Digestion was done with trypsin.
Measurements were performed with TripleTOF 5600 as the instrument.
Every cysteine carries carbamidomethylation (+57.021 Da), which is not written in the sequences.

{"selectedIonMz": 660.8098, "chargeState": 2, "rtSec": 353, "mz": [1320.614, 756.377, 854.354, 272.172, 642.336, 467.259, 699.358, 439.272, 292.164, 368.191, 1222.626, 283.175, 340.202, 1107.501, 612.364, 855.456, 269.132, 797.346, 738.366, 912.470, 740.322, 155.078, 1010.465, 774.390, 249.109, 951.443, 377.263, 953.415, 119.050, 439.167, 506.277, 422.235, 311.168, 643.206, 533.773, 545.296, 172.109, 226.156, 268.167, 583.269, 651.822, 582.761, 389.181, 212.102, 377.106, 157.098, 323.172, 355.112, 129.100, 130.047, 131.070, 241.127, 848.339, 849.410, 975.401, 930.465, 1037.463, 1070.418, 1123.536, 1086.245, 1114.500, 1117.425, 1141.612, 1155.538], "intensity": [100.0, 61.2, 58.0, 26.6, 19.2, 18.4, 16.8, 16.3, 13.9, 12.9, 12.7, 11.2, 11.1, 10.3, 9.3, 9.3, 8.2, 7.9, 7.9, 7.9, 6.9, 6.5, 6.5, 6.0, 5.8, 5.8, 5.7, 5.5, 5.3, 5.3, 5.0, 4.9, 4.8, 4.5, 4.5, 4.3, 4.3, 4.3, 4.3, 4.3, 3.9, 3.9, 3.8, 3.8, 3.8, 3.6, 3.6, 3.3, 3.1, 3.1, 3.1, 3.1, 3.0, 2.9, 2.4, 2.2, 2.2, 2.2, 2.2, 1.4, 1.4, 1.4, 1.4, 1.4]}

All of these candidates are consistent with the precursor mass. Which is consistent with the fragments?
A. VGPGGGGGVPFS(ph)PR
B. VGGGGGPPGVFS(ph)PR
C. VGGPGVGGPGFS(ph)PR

The answer is C, VGGPGVGGPGFS(ph)PR.

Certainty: secure
Fragment annotation:
  129.100 a(2)
  157.098 b(2)
  212.102 int. GGP
  272.172 y(2)
  283.175 a(4)
  311.168 b(4)
  368.191 b(5)
  439.167 y(3)
  467.259 b(6)
  506.277 b(7)-H2O
  533.773 y(12)-H3PO4²⁺
  582.761 y(12)²⁺
  642.336 y(6)-H3PO4
  699.358 y(7)-H3PO4
  740.322 y(6)
  756.377 y(8)-H3PO4
  797.346 y(7)
  854.354 y(8)
  855.456 y(9)-H3PO4
  912.470 y(10)-H3PO4
  953.415 y(9)
  1010.465 y(10)
  1107.501 y(11)
  1320.614 prec